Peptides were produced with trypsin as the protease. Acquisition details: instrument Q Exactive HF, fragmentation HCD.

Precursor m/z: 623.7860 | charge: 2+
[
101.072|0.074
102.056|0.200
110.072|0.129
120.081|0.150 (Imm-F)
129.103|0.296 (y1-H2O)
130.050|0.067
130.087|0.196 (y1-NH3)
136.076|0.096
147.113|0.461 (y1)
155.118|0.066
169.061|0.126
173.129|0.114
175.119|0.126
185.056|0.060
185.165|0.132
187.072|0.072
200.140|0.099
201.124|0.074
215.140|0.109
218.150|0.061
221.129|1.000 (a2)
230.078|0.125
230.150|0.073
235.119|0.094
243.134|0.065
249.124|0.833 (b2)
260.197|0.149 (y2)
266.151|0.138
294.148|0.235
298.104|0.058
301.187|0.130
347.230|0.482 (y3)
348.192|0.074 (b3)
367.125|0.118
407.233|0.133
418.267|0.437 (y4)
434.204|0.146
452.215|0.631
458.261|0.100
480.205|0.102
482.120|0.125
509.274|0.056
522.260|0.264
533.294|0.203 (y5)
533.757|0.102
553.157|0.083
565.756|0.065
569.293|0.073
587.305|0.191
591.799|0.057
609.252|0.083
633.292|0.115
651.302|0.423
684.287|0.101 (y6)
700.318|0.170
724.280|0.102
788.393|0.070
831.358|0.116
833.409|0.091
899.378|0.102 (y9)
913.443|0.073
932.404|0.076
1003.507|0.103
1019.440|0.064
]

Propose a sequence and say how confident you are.
TFVSGAC(triox)DASIK
Reliability: 90%